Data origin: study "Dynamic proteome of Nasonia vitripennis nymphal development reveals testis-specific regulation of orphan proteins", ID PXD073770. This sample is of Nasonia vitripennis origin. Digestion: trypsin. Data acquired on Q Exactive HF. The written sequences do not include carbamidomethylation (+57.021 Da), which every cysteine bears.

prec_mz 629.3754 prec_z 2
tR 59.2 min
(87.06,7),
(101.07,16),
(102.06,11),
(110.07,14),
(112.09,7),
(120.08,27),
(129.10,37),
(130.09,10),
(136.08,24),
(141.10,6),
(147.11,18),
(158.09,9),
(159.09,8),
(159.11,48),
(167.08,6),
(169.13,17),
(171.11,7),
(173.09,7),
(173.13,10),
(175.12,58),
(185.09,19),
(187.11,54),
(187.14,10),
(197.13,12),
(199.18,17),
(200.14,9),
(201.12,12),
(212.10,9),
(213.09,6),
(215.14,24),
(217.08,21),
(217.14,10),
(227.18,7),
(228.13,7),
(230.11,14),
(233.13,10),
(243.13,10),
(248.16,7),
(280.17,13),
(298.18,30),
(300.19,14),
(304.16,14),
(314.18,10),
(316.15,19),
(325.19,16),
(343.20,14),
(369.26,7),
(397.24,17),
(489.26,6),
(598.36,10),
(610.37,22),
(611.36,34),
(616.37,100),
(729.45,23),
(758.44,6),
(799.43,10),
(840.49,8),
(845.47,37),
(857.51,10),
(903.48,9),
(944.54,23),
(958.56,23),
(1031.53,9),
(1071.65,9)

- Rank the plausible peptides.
  SVLTQIPGTITK
Est. probability: 99%

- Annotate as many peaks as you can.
  101.07 = Imm-Q, 129.10 = y1-H2O, 130.09 = y1-NH3, 147.11 = y1, 159.11 = a2, 187.11 = b2, 248.16 = y2, 300.19 = b3, 325.19 = int LTQ-H2O, 343.20 = int LTQ, 616.37 = y6, 729.45 = y7, 857.51 = y8, 958.56 = y9, 1071.65 = y10

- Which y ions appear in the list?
  y1, y2, y6, y7, y8, y9 and y10.

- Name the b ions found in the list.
  b2 and b3.